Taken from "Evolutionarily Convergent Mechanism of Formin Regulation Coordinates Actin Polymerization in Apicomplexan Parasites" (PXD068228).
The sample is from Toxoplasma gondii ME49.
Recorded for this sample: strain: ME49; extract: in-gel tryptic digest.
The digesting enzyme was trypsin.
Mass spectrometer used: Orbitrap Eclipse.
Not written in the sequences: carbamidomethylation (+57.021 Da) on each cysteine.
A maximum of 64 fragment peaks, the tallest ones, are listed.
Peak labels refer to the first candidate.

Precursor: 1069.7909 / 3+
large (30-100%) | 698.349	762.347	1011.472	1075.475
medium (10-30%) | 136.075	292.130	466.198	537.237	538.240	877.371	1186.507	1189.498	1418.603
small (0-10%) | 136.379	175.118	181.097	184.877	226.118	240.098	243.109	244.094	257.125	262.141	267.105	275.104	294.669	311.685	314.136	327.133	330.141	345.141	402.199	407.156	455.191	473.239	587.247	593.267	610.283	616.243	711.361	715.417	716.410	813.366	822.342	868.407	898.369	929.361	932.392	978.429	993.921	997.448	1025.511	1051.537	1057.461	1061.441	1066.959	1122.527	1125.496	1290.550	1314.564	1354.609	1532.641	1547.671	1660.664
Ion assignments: 1075.475: y10; 762.347: y7; 1011.472: y10-CH4SO; 698.349: y7-CH4SO; 466.198: y4; 1189.498: b9; 136.075: immonium Y; 877.371: y8; 1186.507: y11-NH3; 1418.603: b11; 538.240: y10^2+; 537.237: y5; 292.130: b2; 1061.441: b8; 1547.671: y14; 978.429: y9; 1290.550: b10; 1314.564: y12-NH3; 932.392: b7; 402.199: y4-CH4SO; 314.136: int. PTD; 243.109: int. QN; 1532.641: b12; 1066.959: b17^2+; 473.239: y5-CH4SO; 1125.496: b9-CH4SO; 1057.461: y10-H2O; 345.141: int. QSE; 257.125: int. QQ; 593.267: y11-H2O^2+; 1354.609: b11-CH4SO; 993.921: b16-H2O^2+; 616.243: int. PQAGM[+15.9949]D; 610.283: int. PTDPQA; 407.156: b3; 244.094: int. QD; 327.133: int. QSE-H2O; 822.342: b13-NH3^2+; 226.118: int. QP; 330.141: int. NQS; 262.141: y2; 275.104: b2-NH3
Top candidate: YQDQM[+15.9949]IHEQTQNQSEQQPTDPQAGM[+15.9949]DK
Match confidence: 99%
Modified residues: oxidation on M5 and oxidation on M25 | Precursor error: -0.3 ppm | Explained intensity: 83% | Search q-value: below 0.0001 | Organism: Toxoplasma gondii | Measured neutral mass: 3206.351 Da